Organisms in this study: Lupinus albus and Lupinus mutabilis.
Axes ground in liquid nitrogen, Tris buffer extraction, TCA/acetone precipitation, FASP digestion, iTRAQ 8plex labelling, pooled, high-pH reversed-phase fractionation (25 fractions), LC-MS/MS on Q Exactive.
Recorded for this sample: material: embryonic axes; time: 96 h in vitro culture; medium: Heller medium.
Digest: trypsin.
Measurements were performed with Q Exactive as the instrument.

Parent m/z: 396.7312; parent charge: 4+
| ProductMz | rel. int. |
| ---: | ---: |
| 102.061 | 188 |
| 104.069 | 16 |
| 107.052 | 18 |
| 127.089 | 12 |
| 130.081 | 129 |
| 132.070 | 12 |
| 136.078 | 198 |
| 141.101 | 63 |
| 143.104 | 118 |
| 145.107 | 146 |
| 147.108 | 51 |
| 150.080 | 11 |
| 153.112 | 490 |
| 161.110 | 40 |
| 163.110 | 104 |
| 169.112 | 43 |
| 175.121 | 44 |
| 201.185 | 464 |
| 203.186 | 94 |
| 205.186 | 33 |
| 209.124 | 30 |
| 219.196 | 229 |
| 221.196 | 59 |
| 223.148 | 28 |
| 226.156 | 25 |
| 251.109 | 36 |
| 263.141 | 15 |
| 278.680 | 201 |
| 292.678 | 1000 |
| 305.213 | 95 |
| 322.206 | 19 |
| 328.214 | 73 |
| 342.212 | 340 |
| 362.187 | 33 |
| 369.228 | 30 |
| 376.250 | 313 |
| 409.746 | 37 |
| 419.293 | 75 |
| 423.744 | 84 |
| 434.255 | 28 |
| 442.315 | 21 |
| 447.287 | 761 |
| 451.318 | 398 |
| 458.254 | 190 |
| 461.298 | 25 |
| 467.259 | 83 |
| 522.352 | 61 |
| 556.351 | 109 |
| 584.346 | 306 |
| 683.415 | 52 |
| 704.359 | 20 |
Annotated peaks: 451.318 y1, 522.352 y2, 376.250 b1, 447.287 b2, 584.346 b3, 292.678 b3++, 683.415 b4, 342.212 b4++, 423.744 b5++, 467.259 b6++, 458.254 b6-H2O++, 419.293 a2, 556.351 a3, 263.141 int. VY, 136.078 imm. Y, 305.213 intact tag
Peptide: (itraq8)-AAHVYSEAK(itraq8) (99%)
Calculated monoisotopic mass: 1582.8929 Da
Intensity explained: 58%
Cleavages seen: 8 of 8
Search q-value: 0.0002
Neutral mass: 1582.896 Da